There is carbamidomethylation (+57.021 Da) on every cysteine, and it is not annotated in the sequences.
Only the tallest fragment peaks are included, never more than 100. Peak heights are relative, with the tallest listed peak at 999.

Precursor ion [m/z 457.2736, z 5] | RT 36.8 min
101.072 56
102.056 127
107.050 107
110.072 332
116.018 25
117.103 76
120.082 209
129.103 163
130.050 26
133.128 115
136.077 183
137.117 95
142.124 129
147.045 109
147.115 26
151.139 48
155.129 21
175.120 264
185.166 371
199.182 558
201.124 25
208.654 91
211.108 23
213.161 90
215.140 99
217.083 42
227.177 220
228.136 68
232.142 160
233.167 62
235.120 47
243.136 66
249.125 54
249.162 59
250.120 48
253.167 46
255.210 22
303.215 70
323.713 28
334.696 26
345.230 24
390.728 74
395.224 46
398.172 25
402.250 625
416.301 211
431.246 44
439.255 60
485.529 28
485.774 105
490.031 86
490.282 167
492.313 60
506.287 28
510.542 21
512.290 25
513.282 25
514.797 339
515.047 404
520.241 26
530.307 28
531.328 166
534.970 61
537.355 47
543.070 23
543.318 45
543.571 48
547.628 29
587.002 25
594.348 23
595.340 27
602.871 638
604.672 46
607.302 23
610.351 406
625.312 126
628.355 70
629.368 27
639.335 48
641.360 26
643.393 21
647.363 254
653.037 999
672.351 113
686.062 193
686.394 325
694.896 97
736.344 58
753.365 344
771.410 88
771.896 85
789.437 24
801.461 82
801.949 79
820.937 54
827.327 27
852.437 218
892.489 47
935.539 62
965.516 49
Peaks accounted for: 101.072: immonium Q, 110.072: immonium H, 175.120: y1, 185.166: LV-28 internal, 199.182: a2, 208.654: y3(2+), 213.161: LV internal, 227.177: b2, 228.136: VQ internal, 303.215: y2, 334.696: y5(2+), 398.172: PGQD internal, 402.250: y10(3+), 416.301: y3, 513.282: QDIR internal, 531.328: y4, 602.871: y10(2+), 610.351: y16(3+), 653.037: y17(3+), 686.062: y18(3+), 686.394: y18(3+) isotope, 935.539: y8
Best match: ILVQARPGQDIRPIGHDIKR
Certainty: very high
Runners-up: none
Mods: none | Formula: C100H172N34O27 | Protein: Gephyrin (GPHN, Q9NQX3) | Position in protein: 447-466 | Taxon: Homo sapiens | Observed mass: 2281.332 Da

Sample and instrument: The biological source of the sample is Homo sapiens. Sample details: extract: whole proteome; method: triplex SILAC (light/medium/heavy), basic reversed-phase fractionation, Q Exactive; silac mix: light DMSO, medium lenalidomide 1 uM, heavy lenalidomide 10 uM; fraction: 16. Enzyme: trypsin. Fragmentation | HCD.